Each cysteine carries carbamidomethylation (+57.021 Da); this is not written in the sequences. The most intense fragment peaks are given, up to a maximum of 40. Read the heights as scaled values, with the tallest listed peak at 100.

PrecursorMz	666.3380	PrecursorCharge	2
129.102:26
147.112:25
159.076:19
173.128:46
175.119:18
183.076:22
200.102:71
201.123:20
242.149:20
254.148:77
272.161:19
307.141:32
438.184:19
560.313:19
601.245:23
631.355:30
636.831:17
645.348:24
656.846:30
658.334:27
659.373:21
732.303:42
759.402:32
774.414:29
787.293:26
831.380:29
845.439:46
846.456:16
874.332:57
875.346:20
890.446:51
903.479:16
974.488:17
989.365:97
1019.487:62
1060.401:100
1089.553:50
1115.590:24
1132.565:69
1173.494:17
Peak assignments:
175.119  y1 +R
631.355  y5
759.402  y6 +Q
890.446  y7 +M
1019.487  y8 +E
1132.565  y9 +L
200.102  b2 +AQ
183.076  b2-NH3
Peptide: AQLEMQSQQLR (confidence 99%)
Modifications: none
Theoretical neutral mass: 1330.6663 Da
Explained intensity: 25%
Bond coverage: 6 of 10
Protein match: Coiled-coil domain-containing protein 88B (CCDC88B, A6NC98)
Observed mass: 1330.661 Da

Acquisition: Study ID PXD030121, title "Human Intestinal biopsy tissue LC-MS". Organism of origin: Homo sapiens. Proteomic analysis of colon biopsy tissue from ulcerative colitis patients, comparing responders and non-responders to infliximab, and severe versus mild disease without infliximab history. The aim is to identify candidate drug targets and predictors of non-response to infliximab. Sample details: material: colon biopsy tissue; clinical group: severe ulcerative colitis; treatment: none (no infliximab history). Peptides were produced with trypsin as the protease. Mass spectrometer: Orbitrap Exploris 480. Fragmentation method: HCD.